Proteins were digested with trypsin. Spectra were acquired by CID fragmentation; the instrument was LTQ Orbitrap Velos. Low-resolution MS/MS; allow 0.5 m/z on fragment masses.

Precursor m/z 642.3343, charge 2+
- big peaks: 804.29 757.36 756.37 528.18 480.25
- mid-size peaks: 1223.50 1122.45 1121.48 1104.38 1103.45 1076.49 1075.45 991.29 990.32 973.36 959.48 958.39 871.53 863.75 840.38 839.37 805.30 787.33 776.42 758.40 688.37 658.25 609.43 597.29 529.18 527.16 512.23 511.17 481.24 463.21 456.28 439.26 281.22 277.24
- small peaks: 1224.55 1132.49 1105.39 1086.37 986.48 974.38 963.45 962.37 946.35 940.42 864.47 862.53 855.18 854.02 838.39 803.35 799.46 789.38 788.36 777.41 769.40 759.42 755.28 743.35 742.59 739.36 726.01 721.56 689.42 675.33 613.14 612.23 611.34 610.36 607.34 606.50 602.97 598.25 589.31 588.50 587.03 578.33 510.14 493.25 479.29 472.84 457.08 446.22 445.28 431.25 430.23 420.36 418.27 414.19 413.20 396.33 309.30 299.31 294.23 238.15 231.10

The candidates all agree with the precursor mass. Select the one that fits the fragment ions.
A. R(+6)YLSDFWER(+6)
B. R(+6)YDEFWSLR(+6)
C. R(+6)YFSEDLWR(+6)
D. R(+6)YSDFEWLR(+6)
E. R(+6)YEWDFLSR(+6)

The peptide is R(+6)YSDFEWLR(+6) (D). b and y ions matched: 8 for A, 6 for B, 8 for C, 14 for D and 6 for E.

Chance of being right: 99%
Fragment matches: {"y(2)": 294.23, "b(3)": 413.20, "y(3)-NH3": 463.21, "y(3)": 480.25, "y(3) M+1": 481.24, "b(4)-H2O": 510.14, "b(4)-NH3": 511.17, "b(4)-NH3 M+1": 512.23, "b(4)": 528.18, "b(4) M+1": 529.18, "b(5)-NH3": 658.25, "b(5)": 675.33, "y(5)-NH3": 739.36, "y(5)": 756.37, "y(5) M+1": 757.36, "b(6)-NH3": 787.33, "b(6)-NH3 M+1": 788.36, "b(6)": 804.29, "b(6) M+1": 805.30, "y(7)-H2O": 940.42, "y(7)": 958.39, "y(7) M+1": 959.48, "a(7)": 962.37, "b(7)-NH3": 973.36, "b(7)-NH3 M+1": 974.38, "b(7)": 990.32, "b(7) M+1": 991.29, "a(8)": 1075.45, "b(8)-NH3": 1086.37, "b(8)": 1103.45, "y(8)-NH3": 1104.38, "y(8)-NH3 M+1": 1105.39, "y(8)": 1121.48, "y(8) M+1": 1122.45}